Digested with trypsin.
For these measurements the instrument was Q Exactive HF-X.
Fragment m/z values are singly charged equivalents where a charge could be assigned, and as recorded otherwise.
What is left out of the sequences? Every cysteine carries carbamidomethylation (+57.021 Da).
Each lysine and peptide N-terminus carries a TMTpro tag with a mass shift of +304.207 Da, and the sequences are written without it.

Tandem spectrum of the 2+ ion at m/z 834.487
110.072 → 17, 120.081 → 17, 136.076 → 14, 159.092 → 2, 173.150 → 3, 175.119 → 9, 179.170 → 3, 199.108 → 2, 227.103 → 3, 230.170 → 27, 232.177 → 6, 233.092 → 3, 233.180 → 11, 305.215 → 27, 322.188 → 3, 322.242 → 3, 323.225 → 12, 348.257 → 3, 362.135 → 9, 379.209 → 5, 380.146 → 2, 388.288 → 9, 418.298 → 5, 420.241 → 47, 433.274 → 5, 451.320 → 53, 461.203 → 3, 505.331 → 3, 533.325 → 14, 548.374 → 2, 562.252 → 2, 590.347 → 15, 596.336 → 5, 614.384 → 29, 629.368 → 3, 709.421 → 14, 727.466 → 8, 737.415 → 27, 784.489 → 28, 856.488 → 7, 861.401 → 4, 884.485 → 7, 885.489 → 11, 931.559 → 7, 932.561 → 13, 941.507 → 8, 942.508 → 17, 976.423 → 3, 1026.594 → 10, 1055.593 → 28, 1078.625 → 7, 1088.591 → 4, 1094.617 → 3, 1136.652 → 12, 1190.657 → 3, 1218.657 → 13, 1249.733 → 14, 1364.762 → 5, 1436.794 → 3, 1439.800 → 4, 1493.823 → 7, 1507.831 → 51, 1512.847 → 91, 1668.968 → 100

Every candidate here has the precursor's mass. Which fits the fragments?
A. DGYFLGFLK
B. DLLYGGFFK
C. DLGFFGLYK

Best fit: C
b and y ions matched: 2 for A, 3 for B and 12 for C.

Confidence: 0.99
What each peak is: {"451.320": "y1", "420.241": "b1", "614.384": "y2", "784.489": "y4", "737.415": "b4", "305.215": "intact tag", "120.081": "F immonium", "590.347": "b3", "709.421": "a4", "533.325": "b2", "136.076": "Y immonium", "727.466": "y3", "941.507": "b6", "1078.625": "y6", "856.488": "a5", "931.559": "y5", "884.485": "b5", "505.331": "a2"}